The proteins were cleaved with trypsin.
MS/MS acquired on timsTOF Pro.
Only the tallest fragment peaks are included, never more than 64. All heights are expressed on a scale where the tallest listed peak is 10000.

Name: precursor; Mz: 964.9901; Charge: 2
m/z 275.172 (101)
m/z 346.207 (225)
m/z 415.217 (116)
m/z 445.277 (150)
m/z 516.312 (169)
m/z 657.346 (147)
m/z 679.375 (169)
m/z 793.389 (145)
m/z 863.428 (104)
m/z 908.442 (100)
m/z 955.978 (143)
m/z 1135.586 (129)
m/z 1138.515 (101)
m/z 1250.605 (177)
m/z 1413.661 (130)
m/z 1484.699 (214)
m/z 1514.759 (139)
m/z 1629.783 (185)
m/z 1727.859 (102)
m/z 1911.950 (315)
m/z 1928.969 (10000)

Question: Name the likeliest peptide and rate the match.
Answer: VTVDLEHNDNIYAVAAGK
Match confidence: 99%

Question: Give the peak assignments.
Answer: 275.172: y3 | 346.207: y4 | 415.217: b4 | 445.277: y5 | 516.312: y6 | 657.346: b6 | 679.375: y7 | 863.428: b16 2+ | 908.442: b8 | 955.978: p-H2O 2+ | 1135.586: y11 | 1250.605: b11 | 1413.661: b12 | 1484.699: b13 | 1514.759: y14 | 1629.783: y15 | 1928.969: p

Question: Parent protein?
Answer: Beta-barrel porin type 2 (CCNA_00162, A0A0H3C3X1), residues 62 to 79.

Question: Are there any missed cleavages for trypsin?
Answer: No, none.

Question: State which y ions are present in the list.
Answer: y3, y4, y5, y6, y7, y11, y14 and y15.

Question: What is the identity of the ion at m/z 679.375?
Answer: The peak at m/z 679.375 is assigned to y7, which represents the last 7 residues (YAVAAGK), charge 1+.